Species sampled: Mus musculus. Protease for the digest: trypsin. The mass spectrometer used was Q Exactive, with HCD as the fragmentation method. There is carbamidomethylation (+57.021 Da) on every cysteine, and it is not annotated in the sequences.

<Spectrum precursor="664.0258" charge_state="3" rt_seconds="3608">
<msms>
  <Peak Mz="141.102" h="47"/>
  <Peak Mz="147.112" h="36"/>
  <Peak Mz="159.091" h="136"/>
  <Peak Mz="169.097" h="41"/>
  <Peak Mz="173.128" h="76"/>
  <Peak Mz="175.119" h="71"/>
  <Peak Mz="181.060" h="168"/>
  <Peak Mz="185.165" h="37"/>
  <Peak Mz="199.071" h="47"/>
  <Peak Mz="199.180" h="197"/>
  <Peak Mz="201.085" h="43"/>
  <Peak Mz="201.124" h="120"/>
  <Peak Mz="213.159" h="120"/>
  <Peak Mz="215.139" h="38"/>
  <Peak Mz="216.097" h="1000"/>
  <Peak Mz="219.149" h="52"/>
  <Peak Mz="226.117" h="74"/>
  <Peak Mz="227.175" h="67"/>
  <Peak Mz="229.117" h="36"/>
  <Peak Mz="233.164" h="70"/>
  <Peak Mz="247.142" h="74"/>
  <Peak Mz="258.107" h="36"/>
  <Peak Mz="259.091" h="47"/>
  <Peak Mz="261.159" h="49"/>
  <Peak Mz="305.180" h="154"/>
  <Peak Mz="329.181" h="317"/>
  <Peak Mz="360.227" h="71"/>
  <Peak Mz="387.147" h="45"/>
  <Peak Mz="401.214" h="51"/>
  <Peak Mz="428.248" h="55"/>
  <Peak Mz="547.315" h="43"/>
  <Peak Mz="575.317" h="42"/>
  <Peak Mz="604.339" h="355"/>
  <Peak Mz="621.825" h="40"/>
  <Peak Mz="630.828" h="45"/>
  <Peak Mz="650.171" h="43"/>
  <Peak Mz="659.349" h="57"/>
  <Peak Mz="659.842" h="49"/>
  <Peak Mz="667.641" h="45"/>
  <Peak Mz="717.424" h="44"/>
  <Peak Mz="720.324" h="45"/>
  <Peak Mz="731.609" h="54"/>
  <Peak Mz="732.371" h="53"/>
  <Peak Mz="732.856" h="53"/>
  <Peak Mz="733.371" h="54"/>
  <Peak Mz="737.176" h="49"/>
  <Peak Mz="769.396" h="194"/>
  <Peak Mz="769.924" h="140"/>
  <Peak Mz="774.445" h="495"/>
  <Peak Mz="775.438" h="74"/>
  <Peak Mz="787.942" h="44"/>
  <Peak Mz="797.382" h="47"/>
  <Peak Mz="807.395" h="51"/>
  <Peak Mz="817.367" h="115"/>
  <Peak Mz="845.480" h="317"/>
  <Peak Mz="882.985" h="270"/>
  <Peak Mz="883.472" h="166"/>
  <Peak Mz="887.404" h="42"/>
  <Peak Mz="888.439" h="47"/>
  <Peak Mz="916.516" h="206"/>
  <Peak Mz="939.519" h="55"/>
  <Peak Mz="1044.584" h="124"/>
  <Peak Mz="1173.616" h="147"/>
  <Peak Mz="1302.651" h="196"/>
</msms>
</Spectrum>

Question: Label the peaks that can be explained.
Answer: 147.11 [y_1], 185.17 [internal-IV-CO], 199.07 [b_2-NH3], 201.12 [y_2-NH3], 213.16 [internal-IV], 216.10 [b_2], 219.15 [internal-VF-CO], 233.16 [internal-FI-CO], 247.14 [internal-VF], 258.11 [internal-EQ], 259.09 [internal-EE], 261.16 [internal-FI], 305.18 [y_3], 329.18 [b_3], 360.23 [internal-IVF], 387.15 [internal-EEQ], 401.21 [internal-K(gg)SA], 428.25 [b_4], 547.32 [y_4], 575.32 [b_5], 604.34 [y_5], 717.42 [y_6], 774.45 [y_7], 845.48 [y_8], 916.52 [y_9], 1044.58 [y_10], 1173.62 [y_11], 1302.65 [y_12]

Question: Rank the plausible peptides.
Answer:
- SQIVFIEEQAAGIGK(gg)SAK [99%]

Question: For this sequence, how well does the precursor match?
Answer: The calculated m/z is 664.0250, so the error is +1.2 ppm.

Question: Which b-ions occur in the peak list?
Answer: b2, b3, b4 and b5.

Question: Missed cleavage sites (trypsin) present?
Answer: No missed cleavages.